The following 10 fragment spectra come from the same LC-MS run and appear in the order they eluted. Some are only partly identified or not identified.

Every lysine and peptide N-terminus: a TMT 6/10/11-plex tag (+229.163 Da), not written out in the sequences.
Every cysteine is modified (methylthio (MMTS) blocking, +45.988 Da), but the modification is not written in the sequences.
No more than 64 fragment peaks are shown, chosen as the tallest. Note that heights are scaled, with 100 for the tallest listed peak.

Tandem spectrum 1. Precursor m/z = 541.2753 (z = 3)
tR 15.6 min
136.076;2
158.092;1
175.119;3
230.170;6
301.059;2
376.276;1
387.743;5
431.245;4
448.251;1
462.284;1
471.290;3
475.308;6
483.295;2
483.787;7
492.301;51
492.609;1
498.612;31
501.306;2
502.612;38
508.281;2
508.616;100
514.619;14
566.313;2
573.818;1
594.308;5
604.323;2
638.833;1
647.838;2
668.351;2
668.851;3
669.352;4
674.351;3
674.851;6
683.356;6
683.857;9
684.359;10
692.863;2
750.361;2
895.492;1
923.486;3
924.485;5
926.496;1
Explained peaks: 136.08 (immonium Y) | 158.09 (y1-NH3) | 175.12 (y1) | 230.17 (intact tag) | 387.74 (y5^2) | 431.25 (b3) | 508.62 (prec-H3PO4^3) | 566.31 (a4) | 594.31 (b4) | 604.32 (y10-H3PO4^2) | 750.36 (b6-H3PO4)
Best hit: SGGYSS(+79.97)GKQGR
Estimated confidence: 60%
Not ruled out: SGGYS(+79.97)SGKQGR - 35%
Same sequence; the site is what is uncertain.

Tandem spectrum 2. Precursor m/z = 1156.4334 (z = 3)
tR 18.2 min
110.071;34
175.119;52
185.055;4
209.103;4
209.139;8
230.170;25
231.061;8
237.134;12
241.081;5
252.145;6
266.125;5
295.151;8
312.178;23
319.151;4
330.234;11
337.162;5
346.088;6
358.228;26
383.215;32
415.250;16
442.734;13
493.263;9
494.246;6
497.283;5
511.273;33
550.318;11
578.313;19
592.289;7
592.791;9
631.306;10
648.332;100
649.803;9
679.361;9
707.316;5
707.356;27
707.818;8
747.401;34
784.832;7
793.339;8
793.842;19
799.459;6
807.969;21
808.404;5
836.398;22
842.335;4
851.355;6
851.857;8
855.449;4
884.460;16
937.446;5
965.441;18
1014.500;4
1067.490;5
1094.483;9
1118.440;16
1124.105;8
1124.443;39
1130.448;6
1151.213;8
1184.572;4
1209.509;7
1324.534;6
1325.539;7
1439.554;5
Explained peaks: 110.07 (immonium H) | 175.12 (y1) | 209.10 (int(AH)) | 209.14 (int(HV-CO)) | 230.17 (intact tag) | 231.06 (int(DD)) | 237.13 (int(HV)) | 266.13 (int(HQ)) | 295.15 (y2-NH3) | 312.18 (y2) | 330.23 (a1) | 337.16 (int(HQA)) | 346.09 (int(DDD)) | 358.23 (b1) | 383.22 (y3) | 415.25 (b2) | 442.73 (y7^2) | 493.26 (y4-H2O) | 494.25 (y4-NH3) | 511.27 (y4) | 550.32 (a3) | 578.31 (b3) | 592.29 (y10-H3PO4^2) | 592.79 (y10-H3PO4^2 isotope) | 631.31 (y5-NH3) | 648.33 (y5) | 649.80 (y11-H3PO4^2) | 679.36 (a4) | 707.32 (y12-H3PO4^2) | 707.36 (b4) | 707.82 (y12-H3PO4^2 isotope) | 747.40 (y6) | 793.34 (y14-H3PO4^2) | 808.40 (a5) | 836.40 (b5) | 842.34 (y14^2) | 884.46 (y7) | 937.45 (a6) | 965.44 (b6) | 1094.48 (b7) | 1209.51 (b8) | 1324.53 (b9) | 1325.54 (b9 isotope) | 1439.55 (b10)
Best hit: QGYEEEEDDDDDDGDDDS(+79.97)TEHVHQAHR
Estimated confidence: 75%
Not ruled out: QGYEEEEDDDDDDGDDDST(+79.97)EHVHQAHR - 25%
Same sequence; the site is what is uncertain.

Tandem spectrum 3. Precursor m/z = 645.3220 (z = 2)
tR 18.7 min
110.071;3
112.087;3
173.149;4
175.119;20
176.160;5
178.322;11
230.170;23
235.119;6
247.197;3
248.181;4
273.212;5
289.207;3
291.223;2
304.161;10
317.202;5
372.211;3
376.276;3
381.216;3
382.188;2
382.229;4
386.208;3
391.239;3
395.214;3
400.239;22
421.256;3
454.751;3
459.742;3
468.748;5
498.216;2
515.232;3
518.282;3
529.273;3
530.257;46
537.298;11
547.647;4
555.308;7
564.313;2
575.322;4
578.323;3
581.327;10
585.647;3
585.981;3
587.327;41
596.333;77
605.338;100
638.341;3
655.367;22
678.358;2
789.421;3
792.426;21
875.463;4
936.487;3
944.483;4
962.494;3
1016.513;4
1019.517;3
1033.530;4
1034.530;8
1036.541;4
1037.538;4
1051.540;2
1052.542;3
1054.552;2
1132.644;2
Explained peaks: 110.07 (immonium H) | 112.09 (immonium R-NH3) | 175.12 (y1) | 230.17 (intact tag) | 289.21 (a1) | 317.20 (b1) | 382.19 (int(PHF)) | 386.21 (b5-H3PO4^2) | 400.24 (b2-H3PO4) | 421.26 (y3) | 459.74 (b6-H3PO4^2) | 498.22 (b2) | 537.30 (b3-H3PO4) | 596.33 (prec-H3PO4^2) | 638.34 (y5-NH3) | 655.37 (y5) | 792.43 (y6) | 875.46 (y7-H3PO4)
Best hit: ST(+79.97)HPHFVR
Estimated confidence: 95%
Chemical formula: C52[13C]4H86N16[15N]O16P
Monoisotopic mass: 1288.6281 Da

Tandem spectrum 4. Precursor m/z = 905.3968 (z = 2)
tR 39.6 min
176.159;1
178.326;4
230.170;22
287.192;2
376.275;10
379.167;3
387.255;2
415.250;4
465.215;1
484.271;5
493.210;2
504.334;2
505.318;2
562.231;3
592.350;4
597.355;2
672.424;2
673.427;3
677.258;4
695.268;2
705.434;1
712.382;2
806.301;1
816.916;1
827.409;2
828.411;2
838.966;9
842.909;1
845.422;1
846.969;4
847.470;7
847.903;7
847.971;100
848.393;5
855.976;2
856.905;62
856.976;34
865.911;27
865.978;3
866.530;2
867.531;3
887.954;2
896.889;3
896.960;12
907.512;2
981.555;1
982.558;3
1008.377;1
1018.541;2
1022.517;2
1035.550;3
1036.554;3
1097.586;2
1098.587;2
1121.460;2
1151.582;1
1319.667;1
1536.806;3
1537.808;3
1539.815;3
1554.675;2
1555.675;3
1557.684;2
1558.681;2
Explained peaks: 230.17 (intact tag) | 376.28 (y1) | 379.17 (b1) | 465.22 (a2) | 493.21 (b2) | 505.32 (y2) | 562.23 (b3-H3PO4) | 592.35 (y3) | 677.26 (b4-H3PO4) | 705.43 (y4) | 806.30 (b5-H3PO4) | 1035.55 (y7) | 1036.55 (y7 isotope)
Best hit: CNS(+79.97)DESNLSEK
Estimated confidence: 85%
Not ruled out: something unlisted - 15%
Chemical formula: C63[13C]8H119N16[15N]2O30PS2
Monoisotopic mass: 1808.7728 Da

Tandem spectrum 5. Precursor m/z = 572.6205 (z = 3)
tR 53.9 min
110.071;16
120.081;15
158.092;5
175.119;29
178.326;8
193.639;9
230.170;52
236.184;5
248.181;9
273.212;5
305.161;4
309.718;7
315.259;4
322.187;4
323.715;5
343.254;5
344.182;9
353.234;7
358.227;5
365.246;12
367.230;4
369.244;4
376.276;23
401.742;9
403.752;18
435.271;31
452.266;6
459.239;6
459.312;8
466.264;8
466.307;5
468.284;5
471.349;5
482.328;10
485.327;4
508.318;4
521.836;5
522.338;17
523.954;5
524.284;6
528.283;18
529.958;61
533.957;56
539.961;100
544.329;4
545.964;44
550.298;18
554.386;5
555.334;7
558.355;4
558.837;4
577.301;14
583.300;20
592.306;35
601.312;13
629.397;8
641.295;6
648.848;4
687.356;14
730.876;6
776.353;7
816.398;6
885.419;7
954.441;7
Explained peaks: 110.07 (immonium H) | 120.08 (immonium F) | 158.09 (y1-NH3) | 175.12 (y1) | 193.64 (b1^2) | 230.17 (intact tag) | 305.16 (y2-NH3) | 322.19 (y2) | 323.72 (b3^2) | 344.18 (y5^2) | 358.23 (b4-H2O^2) | 367.23 (b4^2) | 401.74 (b5-H3PO4^2) | 435.27 (y3) | 466.26 (b6-H3PO4^2) | 482.33 (b2-NH3) | 539.96 (prec-H3PO4^3) | 550.30 (y4) | 592.31 (b8-H3PO4^2) | 629.40 (b3-NH3) | 641.30 (b8^2) | 648.85 (b9-H3PO4^2) | 687.36 (y5) | 816.40 (y6) | 885.42 (y7-H3PO4)
Best hit: RIFSS(+79.97)EHDIFR
Estimated confidence: 80%
Not ruled out: RIFS(+79.97)SEHDIFR - 20%
Same sequence; the site is what is uncertain.

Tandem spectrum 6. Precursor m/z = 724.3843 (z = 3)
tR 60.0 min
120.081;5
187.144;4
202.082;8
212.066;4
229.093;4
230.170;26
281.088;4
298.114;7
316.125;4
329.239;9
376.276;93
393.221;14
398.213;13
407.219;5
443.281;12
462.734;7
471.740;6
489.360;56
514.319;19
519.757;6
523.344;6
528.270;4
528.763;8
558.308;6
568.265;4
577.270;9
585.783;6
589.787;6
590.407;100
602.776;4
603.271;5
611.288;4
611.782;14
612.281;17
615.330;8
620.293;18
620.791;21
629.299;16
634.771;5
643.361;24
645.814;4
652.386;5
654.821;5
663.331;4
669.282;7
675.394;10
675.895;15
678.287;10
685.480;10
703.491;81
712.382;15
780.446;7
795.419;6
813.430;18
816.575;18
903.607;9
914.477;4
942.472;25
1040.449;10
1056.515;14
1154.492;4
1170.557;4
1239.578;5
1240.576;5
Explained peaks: 202.08 (int(NS)) | 229.09 (int(NN)) | 230.17 (intact tag) | 298.11 (int(NNS-H2O)) | 316.13 (int(NNS)) | 329.24 (b1) | 376.28 (y1) | 443.28 (b2) | 489.36 (y2) | 514.32 (b3) | 590.41 (y3) | 643.36 (b4) | 685.48 (y4-H2O) | 703.49 (y4) | 712.38 (b5-H3PO4) | 813.43 (b6-H3PO4) | 816.58 (y5) | 903.61 (y6) | 942.47 (b7-H3PO4) | 1040.45 (b7) | 1056.52 (b8-H3PO4) | 1154.49 (b8) | 1170.56 (b9-H3PO4)
Best hit: VNAES(+79.97)TENNSLLTIK
Estimated confidence: 85%
Not ruled out: VNAEST(+79.97)ENNSLLTIK - 15%
Same sequence; the site is what is uncertain.
Chemical formula: C84[13C]8H158N21[15N]2O34P
Monoisotopic mass: 2170.1288 Da

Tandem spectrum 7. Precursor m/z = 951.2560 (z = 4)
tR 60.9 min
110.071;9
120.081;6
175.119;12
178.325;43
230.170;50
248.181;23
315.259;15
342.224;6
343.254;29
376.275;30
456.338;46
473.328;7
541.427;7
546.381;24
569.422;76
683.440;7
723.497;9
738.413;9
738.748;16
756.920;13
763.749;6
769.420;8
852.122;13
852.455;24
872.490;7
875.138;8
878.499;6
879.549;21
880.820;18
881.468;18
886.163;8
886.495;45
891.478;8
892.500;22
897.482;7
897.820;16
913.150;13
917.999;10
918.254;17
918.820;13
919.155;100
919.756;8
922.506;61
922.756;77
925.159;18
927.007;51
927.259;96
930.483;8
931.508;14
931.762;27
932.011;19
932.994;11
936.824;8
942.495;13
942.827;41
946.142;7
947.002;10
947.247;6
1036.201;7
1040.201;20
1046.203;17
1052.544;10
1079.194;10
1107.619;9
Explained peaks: 110.07 (immonium H) | 230.17 (intact tag) | 315.26 (a1) | 342.22 (y4^2) | 343.25 (b1) | 376.28 (y1) | 456.34 (b2) | 541.43 (a3) | 546.38 (y3) | 569.42 (b3) | 683.44 (y4) | 723.50 (b5) | 738.41 (y16^3) | 738.75 (y16^3 isotope) | 756.92 (y12^2) | 852.12 (y19^3) | 852.46 (y19^3 isotope) | 879.55 (b7-H3PO4) | 942.50 (y22^3) | 947.00 (prec-NH3^4) | 947.25 (prec-NH3^4 isotope)
Best hit: LLLPGSS(+79.97)PSSPEDEVKDREGEVTASHGLK
Estimated confidence: 50%
Not ruled out: LLLPGS(+79.97)SPSSPEDEVKDREGEVTASHGLK - 25%; LLLPGSSPSS(+79.97)PEDEVKDREGEVTASHGLK - 10%; something unlisted - 15%
Same sequence; the site is what is uncertain.

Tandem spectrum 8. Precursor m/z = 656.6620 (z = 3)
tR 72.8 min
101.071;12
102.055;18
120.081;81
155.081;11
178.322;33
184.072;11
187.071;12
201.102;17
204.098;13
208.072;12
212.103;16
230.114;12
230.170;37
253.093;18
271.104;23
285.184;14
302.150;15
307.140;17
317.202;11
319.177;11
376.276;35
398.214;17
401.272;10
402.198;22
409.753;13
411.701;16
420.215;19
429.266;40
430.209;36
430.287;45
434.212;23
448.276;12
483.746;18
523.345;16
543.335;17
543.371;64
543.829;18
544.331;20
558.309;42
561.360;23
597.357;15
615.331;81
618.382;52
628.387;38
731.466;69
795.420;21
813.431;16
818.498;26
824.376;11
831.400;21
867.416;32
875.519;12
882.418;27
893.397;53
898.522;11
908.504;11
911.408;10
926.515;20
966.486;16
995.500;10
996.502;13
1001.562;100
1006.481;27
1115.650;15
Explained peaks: 120.08 (immonium F) | 230.17 (intact tag) | 448.28 (b2) | 561.36 (b3) | 618.38 (b4) | 731.47 (b5) | 818.50 (b6) | 875.52 (b7) | 1001.56 (b9-H3PO4)
Best hit: FALGLSGGS(+79.97)LVS(+79.97)MLAR
Estimated confidence: 90%
Chemical formula: C78[13C]4H141N20[15N]O28P2S
Monoisotopic mass: 1966.9555 Da

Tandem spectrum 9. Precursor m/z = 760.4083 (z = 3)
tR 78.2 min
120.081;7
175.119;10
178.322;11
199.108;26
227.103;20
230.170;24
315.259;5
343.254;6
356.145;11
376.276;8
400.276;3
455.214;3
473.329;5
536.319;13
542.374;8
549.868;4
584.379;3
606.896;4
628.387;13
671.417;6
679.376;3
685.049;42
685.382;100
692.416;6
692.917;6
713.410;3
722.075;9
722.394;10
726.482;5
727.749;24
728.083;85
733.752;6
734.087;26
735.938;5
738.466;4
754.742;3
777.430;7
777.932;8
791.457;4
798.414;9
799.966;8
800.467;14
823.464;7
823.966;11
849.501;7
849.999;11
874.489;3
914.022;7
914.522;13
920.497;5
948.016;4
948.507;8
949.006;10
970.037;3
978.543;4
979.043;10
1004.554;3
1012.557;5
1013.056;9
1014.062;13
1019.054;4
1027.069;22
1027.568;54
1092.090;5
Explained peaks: 120.08 (immonium F) | 175.12 (y1) | 230.17 (intact tag) | 315.26 (a1) | 343.25 (b1) | 400.28 (b2) | 536.32 (y4) | 549.87 (b6^2) | 584.38 (b7-H3PO4^2) | 628.39 (b4) | 692.42 (b9-H3PO4^2) | 692.92 (b9-H3PO4^2 isotope) | 727.75 (prec-H3PO4^3) | 777.43 (y11-H3PO4^2) | 777.93 (y11-H3PO4^2 isotope) | 798.41 (y6) | 823.46 (b11-H3PO4^2) | 823.97 (b11-H3PO4^2 isotope)
Best hit: IGLDIKS(+79.97)TDFDTFLR
Estimated confidence: 85%
Not ruled out: IGLDIKST(+79.97)DFDTFLR - 15%
Same sequence; the site is what is uncertain.
Chemical formula: C95[13C]8H166N21[15N]2O32P
Monoisotopic mass: 2278.2016 Da

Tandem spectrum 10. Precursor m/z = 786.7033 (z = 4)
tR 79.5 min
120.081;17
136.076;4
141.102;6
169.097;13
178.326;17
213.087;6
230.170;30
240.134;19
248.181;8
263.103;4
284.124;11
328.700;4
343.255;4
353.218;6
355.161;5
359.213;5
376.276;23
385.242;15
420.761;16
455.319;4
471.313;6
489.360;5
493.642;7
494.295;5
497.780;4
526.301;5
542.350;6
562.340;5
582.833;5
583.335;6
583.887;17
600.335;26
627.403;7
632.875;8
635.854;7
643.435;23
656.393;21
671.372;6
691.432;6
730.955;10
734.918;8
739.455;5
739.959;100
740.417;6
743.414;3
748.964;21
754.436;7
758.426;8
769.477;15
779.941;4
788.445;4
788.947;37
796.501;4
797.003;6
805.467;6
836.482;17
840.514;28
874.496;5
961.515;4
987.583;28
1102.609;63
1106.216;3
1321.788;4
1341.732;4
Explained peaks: 120.08 (immonium F) | 141.10 (int(PA-CO)) | 169.10 (int(PA)) | 213.09 (int(DP)) | 230.17 (intact tag) | 240.13 (int(PAA)) | 263.10 (int(FD)) | 284.12 (int(DPA)) | 343.26 (b1) | 353.22 (int(PAAL)) | 355.16 (int(DPAA)) | 376.28 (y1) | 455.32 (int(PK)) | 471.31 (b2) | 489.36 (y2) | 526.30 (y11^3) | 542.35 (b3) | 583.89 (y7-H3PO4^2) | 627.40 (y8-H3PO4^2) | 632.88 (y7^2) | 643.44 (y4) | 656.39 (b4) | 691.43 (y10-H3PO4^2) | 739.96 (y11-H3PO4^2) | 740.42 (y10^2) | 769.48 (b5) | 779.94 (y11-H2O^2) | 788.95 (y11^2) | 796.50 (y12-H3PO4^2) | 797.00 (y12-H3PO4^2 isotope) | 836.48 (y12-H2O^2) | 840.51 (b6) | 987.58 (b7) | 1102.61 (b8) | 1341.73 (b11)
Best hit: LQANLAFDPAALLPGASPKS(+79.97)PGLK
Estimated confidence: 99%
Chemical formula: C133[13C]12H239N31[15N]3O40P
Monoisotopic mass: 3142.7764 Da

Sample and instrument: Sample origin: Mus musculus. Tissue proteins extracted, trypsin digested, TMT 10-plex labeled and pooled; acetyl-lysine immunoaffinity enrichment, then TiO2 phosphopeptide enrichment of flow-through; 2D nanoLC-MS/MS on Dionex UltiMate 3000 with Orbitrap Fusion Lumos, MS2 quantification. Sample conditions: strain: C57BL/6J; material: quadriceps muscle; extract: TiO2 phosphopeptide enrichment (acetyl-lysine flow-through); sex: male; mixed groups: young, aged, aged + Corylin, pooled reference. Digestion enzyme: trypsin. Note that the instrument was Orbitrap Fusion Lumos.